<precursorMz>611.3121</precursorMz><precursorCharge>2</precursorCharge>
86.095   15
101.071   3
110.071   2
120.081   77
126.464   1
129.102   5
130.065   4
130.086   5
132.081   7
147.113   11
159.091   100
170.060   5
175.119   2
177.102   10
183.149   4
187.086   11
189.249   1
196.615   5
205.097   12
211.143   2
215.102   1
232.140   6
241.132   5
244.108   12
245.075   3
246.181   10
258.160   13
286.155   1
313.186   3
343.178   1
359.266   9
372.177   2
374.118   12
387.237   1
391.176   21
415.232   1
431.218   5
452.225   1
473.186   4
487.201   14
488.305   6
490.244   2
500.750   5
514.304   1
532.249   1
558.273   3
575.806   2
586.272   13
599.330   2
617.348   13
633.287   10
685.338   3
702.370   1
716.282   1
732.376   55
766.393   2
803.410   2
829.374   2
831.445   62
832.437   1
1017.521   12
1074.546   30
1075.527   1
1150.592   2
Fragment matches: y1 +K (147.113), y2 +V (246.181), y3 +L (359.266), y4 +E (488.305), y5 +E (617.348), y6 +D (732.376), y7 +V (831.445), y8 +W (1017.521), y9 +G (1074.546), b2 +FG (205.097), b3 +W (391.176), b4 +V (490.244), y1-H2O (129.102), y1-NH3 (130.086), y8-NH3 2+ (500.750), b2-H2O (187.086), a2 (177.102), VD internal (215.102), GW internal (244.108), DE internal (245.075), WV-CO internal (258.160), WV internal (286.155), GWV internal (343.178), EEL internal (372.177), DEE internal (374.118), VDEE internal (473.186), DEEL internal (487.201), L/I immonium (86.095), F immonium (120.081), W immonium (159.091)
ID: FGWVDEELVK
Confidence: 0.99
Molecular formula: C58H84N12O17; Monoisotopic mass: 1220.6077 Da; Mass error: +1.6 ppm; Explained intensity: 83%; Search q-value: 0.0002; Taxon: Sordaria macrospora

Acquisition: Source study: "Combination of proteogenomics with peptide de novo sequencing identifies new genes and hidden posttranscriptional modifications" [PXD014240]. Material from Sordaria macrospora was analysed. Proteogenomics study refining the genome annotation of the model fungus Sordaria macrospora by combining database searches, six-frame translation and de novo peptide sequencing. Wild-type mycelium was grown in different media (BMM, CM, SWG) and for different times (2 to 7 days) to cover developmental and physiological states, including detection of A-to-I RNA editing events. Sample details: strain: R19027 (wild type); genotype: wild type; genome: PRJNA391581; material: mycelium; time: 7 days; medium: BMM liquid medium; method: trypsin digestion, pH 8. Protease used: trypsin.